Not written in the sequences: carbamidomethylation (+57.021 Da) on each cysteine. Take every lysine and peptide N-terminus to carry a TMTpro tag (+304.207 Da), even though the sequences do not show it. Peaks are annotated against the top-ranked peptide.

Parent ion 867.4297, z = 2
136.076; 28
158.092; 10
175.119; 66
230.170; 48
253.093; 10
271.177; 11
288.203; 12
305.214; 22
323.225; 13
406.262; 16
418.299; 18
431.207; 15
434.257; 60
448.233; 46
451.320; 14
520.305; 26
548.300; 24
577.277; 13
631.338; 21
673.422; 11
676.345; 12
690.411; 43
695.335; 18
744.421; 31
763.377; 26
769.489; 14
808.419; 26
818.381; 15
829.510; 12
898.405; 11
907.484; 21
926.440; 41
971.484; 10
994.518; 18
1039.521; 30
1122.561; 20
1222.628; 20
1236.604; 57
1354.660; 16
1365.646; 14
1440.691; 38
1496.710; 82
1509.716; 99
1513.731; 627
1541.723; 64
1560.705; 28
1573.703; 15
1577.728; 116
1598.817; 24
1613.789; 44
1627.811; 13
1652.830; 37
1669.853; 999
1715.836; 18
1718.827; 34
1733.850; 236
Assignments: 175.119 is y1 +R, 288.203 is y2 +L, 448.233 is y3 +C, 577.277 is y4 +E, 676.345 is y5 +V, 763.377 is y6 +S, 926.440 is y7 +Y, 1039.521 is y8 +I, 434.257 is b1 +E, 548.300 is b2 +N, 695.335 is b3 +M[+15.9949], 808.419 is b4 +I, 971.484 is b5 +Y, 158.092 is y1-NH3, 271.177 is y2-NH3, 431.207 is y3-NH3, 1122.561 is y9-CH4SO, 1236.604 is y10-CH4SO, 631.338 is b3-CH4SO, 744.421 is b4-CH4SO, 907.484 is b5-CH4SO, 994.518 is b6-CH4SO, 1222.628 is b8-CH4SO, 1541.723 is b10-H2O, 406.262 is a1, 520.305 is a2, 1733.850 is precursor, 136.076 is immonium Y, 305.214 is cleaved tag
Peptide: ENM[+15.9949]IYSVECLR 0.99
Modifications: oxidation on M3; Molecular formula: C67[13C]7H121N17[15N]2O24S2; Monoisotopic mass: 1732.8449 Da; Share of listed intensity explained: 29%; From protein: Cytochrome b-c1 complex subunit 2, mitochondrial (LOC103062051, A0A9F5IWR1); Residues: 118-128; Protein's organism: Python bivittatus; Observed mass: 1732.845 Da; Stretches of unproven order: none

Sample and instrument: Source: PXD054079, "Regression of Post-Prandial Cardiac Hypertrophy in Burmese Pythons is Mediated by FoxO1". The biological material was derived from Python bivittatus. Conditions of this sample: material: heart ventricle tissue; mixed: pooled feeding timepoints (TMT multiplex). Protease for the digest: trypsin. Acquired on Q Exactive HF-X. Fragment peaks have been charge-reduced to 1+ wherever their charge could be determined.